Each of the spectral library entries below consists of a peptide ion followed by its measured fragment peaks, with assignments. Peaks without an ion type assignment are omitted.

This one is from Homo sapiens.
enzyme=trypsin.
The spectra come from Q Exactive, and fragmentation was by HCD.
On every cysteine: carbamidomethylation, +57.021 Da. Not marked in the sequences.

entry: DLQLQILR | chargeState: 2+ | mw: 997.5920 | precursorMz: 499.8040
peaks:
101.071 [328] <Imm-Q>
175.118 [290] <y1>
201.123 [999] <a2>
229.117 [108] <b2>
242.150 [98] <internal-LQ>
288.201 [75] <y2>
357.172 [59] <b3>
401.282 [65] <y3>
529.343 [298] <y4>
642.428 [443] <y5>
753.455 [90] <y6-NH3>
770.481 [353] <y6>
Posterior probability: 99%

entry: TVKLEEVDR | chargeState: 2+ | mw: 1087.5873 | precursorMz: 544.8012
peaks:
102.055 [66] <Imm-E>
173.128 [999] <a2>
175.119 [85] <y1>
183.113 [138] <b2-H2O>
201.123 [433] <b2>
215.139 [51] <internal-LE-CO>
243.133 [26] <internal-LE>
518.256 [100] <y4>
629.285 [30] <y5-H2O>
647.296 [162] <y5>
760.381 [240] <y6>
870.463 [27] <y7-H2O>
888.479 [156] <y7>
Posterior probability: 90%

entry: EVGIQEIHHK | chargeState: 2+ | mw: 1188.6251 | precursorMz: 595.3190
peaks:
101.071 [80] <Imm-Q>
102.055 [242] <a1>
110.072 [509] <Imm-H>
129.102 [599] <y1-H2O>
130.086 [348] <y1-NH3>
147.113 [506] <y1>
201.123 [999] <a2>
211.108 [318] <b2-H2O>
258.106 [76] <internal-QE>
258.143 [444] <a3>
266.162 [188] <y2-H2O>
268.129 [171] <b3-H2O>
275.125 [215] <internal-HH>
284.171 [439] <y2>
286.140 [244] <b3>
371.190 [58] <internal-IQE>
387.696 [76] <y6-NH3++>
421.229 [275] <y3>
481.268 [74] <y8++>
530.793 [53] <y9++>
534.315 [82] <y4>
663.352 [194] <y5>
773.409 [75] <y6-H2O>
774.389 [278] <y6-NH3>
791.418 [370] <y6>
961.517 [393] <y8>
Posterior probability: 99%

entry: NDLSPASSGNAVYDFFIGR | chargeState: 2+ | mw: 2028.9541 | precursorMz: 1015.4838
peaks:
141.101 [100] <internal-PA-CO>
169.096 [79] <internal-PA>
201.122 [86] <internal-LS>
202.081 [207] <a2>
230.076 [820] <b2>
232.139 [312] <y2>
256.129 [117] <internal-SPA>
315.165 [117] <a3>
325.149 [201] <b3-H2O>
326.132 [108] <b3-NH3>
343.160 [640] <b3>
345.222 [60] <y3>
430.189 [116] <b4>
492.289 [66] <y4>
639.357 [568] <y5>
754.377 [111] <y6>
800.885 [82] <y15++>
917.442 [311] <y7>
1345.631 [266] <y12>
1432.663 [287] <y13>
1433.674 [365] <y13 13C>
1600.764 [999] <y15>
Posterior probability: 99%